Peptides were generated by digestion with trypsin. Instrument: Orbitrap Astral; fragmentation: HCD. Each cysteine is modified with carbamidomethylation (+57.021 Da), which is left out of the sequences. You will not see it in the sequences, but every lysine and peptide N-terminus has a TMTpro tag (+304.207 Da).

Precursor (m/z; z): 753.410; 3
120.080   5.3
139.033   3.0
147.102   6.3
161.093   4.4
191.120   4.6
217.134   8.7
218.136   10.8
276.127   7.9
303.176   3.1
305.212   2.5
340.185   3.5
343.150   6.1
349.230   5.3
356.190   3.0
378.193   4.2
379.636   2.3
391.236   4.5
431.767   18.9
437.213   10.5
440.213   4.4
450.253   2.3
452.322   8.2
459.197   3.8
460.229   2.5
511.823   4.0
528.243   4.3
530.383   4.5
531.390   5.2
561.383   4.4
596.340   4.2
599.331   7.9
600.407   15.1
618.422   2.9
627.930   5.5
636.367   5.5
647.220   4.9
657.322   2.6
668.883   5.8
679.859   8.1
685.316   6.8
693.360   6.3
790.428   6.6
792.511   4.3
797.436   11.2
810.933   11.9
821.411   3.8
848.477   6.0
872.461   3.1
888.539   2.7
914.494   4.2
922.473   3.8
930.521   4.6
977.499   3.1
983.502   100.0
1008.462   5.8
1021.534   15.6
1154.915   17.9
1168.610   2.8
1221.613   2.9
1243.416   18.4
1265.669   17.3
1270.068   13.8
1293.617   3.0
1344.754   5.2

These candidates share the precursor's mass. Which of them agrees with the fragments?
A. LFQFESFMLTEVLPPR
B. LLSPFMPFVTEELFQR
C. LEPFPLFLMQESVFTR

Choice B, LLSPFMPFVTEELFQR. Matches (b and y ions) = 0 for A, 9 for B and 0 for C.

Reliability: near certain, 99%
Assigned peaks: {"imm(F)": 120.080, "y2": 303.176, "y3": 450.253, "b2": 531.390, "b3-H2O": 600.407, "b3": 618.422, "y6": 821.411, "y7": 922.473, "y8": 1021.534, "y9": 1168.610, "y10": 1265.669}